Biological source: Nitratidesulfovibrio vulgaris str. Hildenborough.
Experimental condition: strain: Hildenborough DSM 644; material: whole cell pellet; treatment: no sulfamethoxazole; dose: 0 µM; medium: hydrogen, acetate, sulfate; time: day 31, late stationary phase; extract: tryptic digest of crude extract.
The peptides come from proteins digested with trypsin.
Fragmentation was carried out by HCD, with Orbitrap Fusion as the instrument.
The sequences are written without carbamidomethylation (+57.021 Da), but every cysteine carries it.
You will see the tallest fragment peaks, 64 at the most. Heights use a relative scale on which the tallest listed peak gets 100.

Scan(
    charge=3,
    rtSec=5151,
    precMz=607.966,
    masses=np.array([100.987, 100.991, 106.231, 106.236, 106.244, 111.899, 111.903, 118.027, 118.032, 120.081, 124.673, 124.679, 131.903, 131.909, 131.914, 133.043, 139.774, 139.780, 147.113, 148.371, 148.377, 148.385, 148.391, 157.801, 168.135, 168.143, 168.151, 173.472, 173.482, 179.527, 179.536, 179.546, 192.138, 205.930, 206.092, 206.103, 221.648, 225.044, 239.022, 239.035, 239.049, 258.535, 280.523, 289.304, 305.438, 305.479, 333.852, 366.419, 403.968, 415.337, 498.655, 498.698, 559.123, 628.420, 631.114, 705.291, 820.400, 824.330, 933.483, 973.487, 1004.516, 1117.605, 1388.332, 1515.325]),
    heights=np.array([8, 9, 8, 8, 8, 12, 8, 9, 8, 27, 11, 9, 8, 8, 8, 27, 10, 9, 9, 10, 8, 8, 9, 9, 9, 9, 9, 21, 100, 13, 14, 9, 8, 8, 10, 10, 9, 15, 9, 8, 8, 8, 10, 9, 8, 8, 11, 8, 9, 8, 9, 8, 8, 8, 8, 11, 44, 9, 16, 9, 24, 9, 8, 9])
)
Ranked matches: {"TGCDSLAIAIGTSHGAYK": "90%"}
Chemical formula: C77H124N22O27S | Monoisotopic mass: 1820.8727 Da | Bond coverage: 5 of 17 | Protein: fructose-bisphosphate aldolase (fba, Q72A54) | Position in protein: 165-182 | Organism: Nitratidesulfovibrio vulgaris | Order taken from the database: T1-A7, G11-Y17
Fragment assignments: 147.113 (y(1)); 820.400 (y(8)); 933.483 (y(9)); 1004.516 (y(10)); 1117.605 (y(11)); 705.291 (b(7)); 133.043 (Imm-C(cam))